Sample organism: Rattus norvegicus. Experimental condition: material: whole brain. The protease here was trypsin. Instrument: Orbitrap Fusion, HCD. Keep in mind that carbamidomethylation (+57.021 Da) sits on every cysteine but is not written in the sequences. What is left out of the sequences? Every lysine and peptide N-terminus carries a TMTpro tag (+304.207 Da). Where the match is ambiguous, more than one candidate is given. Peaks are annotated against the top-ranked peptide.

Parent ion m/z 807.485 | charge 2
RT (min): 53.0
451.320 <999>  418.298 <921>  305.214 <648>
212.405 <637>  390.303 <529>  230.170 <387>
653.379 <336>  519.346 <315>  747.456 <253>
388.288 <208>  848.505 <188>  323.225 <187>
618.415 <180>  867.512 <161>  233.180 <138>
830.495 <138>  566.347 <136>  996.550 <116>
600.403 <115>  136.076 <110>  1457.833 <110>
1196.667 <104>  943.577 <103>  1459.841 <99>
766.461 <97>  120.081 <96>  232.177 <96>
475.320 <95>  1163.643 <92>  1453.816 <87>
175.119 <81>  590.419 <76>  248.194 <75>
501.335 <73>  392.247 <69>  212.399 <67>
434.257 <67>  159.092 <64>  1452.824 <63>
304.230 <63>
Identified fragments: 305.214 (tag ion), 390.303 (a(1)), 418.298 (b(1)), 434.257 (y(5)^2+), 451.320 (y(1)), 501.335 (b(2)-H2O), 519.346 (b(2)), 566.347 (y(2)), 590.419 (a(3)), 600.403 (b(3)-H2O), 618.415 (b(3)), 653.379 (y(3)), 747.456 (b(4)), 766.461 (y(4)), 830.495 (b(5)-H2O), 848.505 (b(5)), 867.512 (y(5)), 943.577 (b(6)-H2O), 996.550 (y(6)), 1163.643 (b(8)), 1196.667 (y(8))
Proposed peptide: ITVETLSDK (0.99)
Modified residues: only the fixed ones | Calculated monoisotopic mass: 1612.9533 Da | Taxon: Rattus norvegicus | Measured neutral mass: 1612.955 Da | Residues whose order the peaks leave open: none